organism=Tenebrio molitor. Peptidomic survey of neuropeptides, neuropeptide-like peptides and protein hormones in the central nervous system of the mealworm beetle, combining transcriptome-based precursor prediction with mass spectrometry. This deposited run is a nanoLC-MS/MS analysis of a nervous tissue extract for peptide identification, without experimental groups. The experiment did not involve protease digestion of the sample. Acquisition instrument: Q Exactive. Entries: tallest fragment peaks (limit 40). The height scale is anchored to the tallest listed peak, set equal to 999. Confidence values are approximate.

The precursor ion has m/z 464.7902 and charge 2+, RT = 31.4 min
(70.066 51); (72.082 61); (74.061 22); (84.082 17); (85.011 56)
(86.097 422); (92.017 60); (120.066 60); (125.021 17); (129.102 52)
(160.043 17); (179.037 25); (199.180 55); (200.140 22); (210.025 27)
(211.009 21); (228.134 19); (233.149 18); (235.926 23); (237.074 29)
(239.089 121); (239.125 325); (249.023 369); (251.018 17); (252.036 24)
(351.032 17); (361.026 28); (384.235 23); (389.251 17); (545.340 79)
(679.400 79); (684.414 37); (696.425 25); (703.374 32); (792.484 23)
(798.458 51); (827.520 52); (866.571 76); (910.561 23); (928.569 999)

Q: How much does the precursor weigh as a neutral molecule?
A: Applying (m/z − 1.00728) × 2 yields 927.566 Da.

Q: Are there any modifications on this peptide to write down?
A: No reportable modification.

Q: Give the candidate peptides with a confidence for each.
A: LNRGVRLT
Probability correct: 0.99
Other candidates: none

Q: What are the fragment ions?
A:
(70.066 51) n/a; (72.082 61) Imm-V; (74.061 22) Imm-T; (84.082 17) n/a; (85.011 56) n/a
(86.097 422) Imm-L/I; (92.017 60) n/a; (120.066 60) y1+; (125.021 17) n/a; (129.102 52) n/a
(160.043 17) n/a; (179.037 25) n/a; (199.180 55) n/a; (200.140 22) a2+; (210.025 27) n/a
(211.009 21) n/a; (228.134 19) b2+; (233.149 18) y2+; (235.926 23) n/a; (237.074 29) n/a
(239.089 121) n/a; (239.125 325) n/a; (249.023 369) n/a; (251.018 17) n/a; (252.036 24) n/a
(351.032 17) n/a; (361.026 28) n/a; (384.235 23) b3+; (389.251 17) y3+; (545.340 79) y5+
(679.400 79) b6-NH3+; (684.414 37) y6-NH3+; (696.425 25) b6+; (703.374 32) n/a; (792.484 23) b7-NH3+
(798.458 51) y7-NH3+; (827.520 52) n/a; (866.571 76) n/a; (910.561 23) n/a; (928.569 999) precursor+

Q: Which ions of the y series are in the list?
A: y1, y2, y3 and y5.